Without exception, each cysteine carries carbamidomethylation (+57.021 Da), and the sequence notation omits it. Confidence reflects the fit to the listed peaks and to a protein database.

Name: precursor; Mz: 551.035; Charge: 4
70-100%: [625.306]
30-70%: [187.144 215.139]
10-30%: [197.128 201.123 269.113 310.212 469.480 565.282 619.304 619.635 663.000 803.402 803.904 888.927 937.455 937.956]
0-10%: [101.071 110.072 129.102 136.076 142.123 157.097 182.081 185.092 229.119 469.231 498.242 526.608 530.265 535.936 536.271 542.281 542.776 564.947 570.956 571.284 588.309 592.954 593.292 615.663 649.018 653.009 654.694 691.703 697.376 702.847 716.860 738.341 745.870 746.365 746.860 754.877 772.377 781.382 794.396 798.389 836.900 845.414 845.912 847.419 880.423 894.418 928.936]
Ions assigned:
m/z 182.081: y1
m/z 269.113: y2
m/z 588.309: y10^2
m/z 716.860: y12^2
m/z 781.382: y13^2
m/z 845.414: y14^2
m/z 888.927: y15^2
m/z 592.954: y15^3
m/z 937.455: y16^2
m/z 625.306: y16^3
m/z 469.231: y16^4
m/z 663.000: y17^3
m/z 215.139: b2
m/z 772.377: y13-H2O^2
m/z 836.900: y14-NH3^2
m/z 880.423: y15-NH3^2
m/z 928.936: y16-NH3^2
m/z 197.128: b2-H2O
m/z 310.212: b3-H2O
m/z 187.144: a2
m/z 157.097: int(PS-CO)
m/z 185.092: int(PS)
m/z 201.123: int(IS)
m/z 101.071: imm Q
m/z 110.072: imm H
m/z 136.076: imm Y
m/z 469.480: y16^4+i
m/z 593.292: y15^3+i
m/z 845.912: y14^2+i
m/z 937.956: y16^2+i
Candidates, best first:
  ITIPSQEQEHSQKANKISY (0.99)
Formula: C95H153N27O33
Matched intensity: 69%
Bond coverage: 9 of 18
Protein match: Semenogelin-1 (SEMG1, P04279)
Residues: 330-348
Protein's organism: Homo sapiens
Specificity: one end was not made by the enzyme
Order not shown by the fragments: I1-T2, Q8-E9, H10-I17

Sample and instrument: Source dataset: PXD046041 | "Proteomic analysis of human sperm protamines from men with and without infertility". The biological source of the sample is Homo sapiens. Conditions of this sample: material: sperm; extract: acid-extracted protamines, gel bands of protamine 1 and 2. The proteins had been digested by chymotrypsin. Instrument used: Orbitrap Fusion Lumos.